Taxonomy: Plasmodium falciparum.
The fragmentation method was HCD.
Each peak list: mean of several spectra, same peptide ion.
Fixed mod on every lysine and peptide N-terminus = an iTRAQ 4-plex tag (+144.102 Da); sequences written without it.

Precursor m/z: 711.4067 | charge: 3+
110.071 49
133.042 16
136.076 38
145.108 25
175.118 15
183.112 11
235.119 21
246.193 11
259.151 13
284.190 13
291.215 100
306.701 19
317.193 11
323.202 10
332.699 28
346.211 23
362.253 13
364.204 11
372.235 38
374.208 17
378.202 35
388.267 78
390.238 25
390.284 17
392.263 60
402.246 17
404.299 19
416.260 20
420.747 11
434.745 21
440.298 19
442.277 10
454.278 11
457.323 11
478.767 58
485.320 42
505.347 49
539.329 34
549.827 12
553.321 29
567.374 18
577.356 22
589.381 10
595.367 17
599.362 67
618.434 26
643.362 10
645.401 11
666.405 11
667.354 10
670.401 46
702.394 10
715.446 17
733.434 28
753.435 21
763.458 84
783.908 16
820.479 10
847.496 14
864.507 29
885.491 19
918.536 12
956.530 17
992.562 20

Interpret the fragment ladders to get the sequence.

The precursor ion (m/z 711.4067, charge 3+) has a neutral mass of 2131.198 Da.

y ions read from the C-terminal end; the starting point is water plus a proton (19.018):
y1 175.118: +156.100 = R
y3 317.193: +142.075 = maybe A + A
y4 416.260: +99.067 = V
y5 553.321: +137.061 = H
y6 666.405: +113.084 = L/I
y7 763.458: +97.053 = P
y8 864.507: +101.049 = T
y9 992.562: +128.055 = Q
What is left from the last y ion to MH+: 1139.64 = residues not identified by this step

In the b series, reading runs from the N-terminus and begins at a proton (1.007):
b1 259.151: +258.144 = N with the terminal +144.10
b2 372.235: +113.084 = L/I
b3 485.320: +113.085 = L/I
b4 599.362: +114.042 = N
b5 670.401: +71.039 = A
b7 885.491: +215.090 = a gap, perhaps N + T, or Q + S
b8 956.530: +71.039 = A

b 956.530 plus y 992.562 differs from the neutral mass plus two protons by 184.12 = a gap, perhaps A + L/I

Reading, N- to C-terminus: NLLNA[215.090 Da]A[184.12 Da]QTPLHV[142.075 Da]R (unresolved stretches are given as masses). L stands for leucine or isoleucine, which have the same mass.

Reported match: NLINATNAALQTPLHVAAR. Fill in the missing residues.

The gap of 215.090 is TN, calculated 215.091.
The gap of 184.12 is AL, calculated 184.121.
The gap of 142.075 is AA, calculated 142.074.
Its calculated mass is 2131.198 Da, and the precursor gives 2131.198.

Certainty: high
Ions assigned: imm. H at 110.071 | whole tag at 145.108 | y1 at 175.118 | b1 at 259.151 | y3 at 317.193 | b2 at 372.235 | y4 at 416.260 | a3 at 457.323 | b3 at 485.320 | y5 at 553.321 | b4 at 599.362 | y6 at 666.405 | b5 at 670.401 | b6-18 at 753.435 | y7 at 763.458 | y8 at 864.507 | b7 at 885.491 | b8 at 956.530 | y9 at 992.562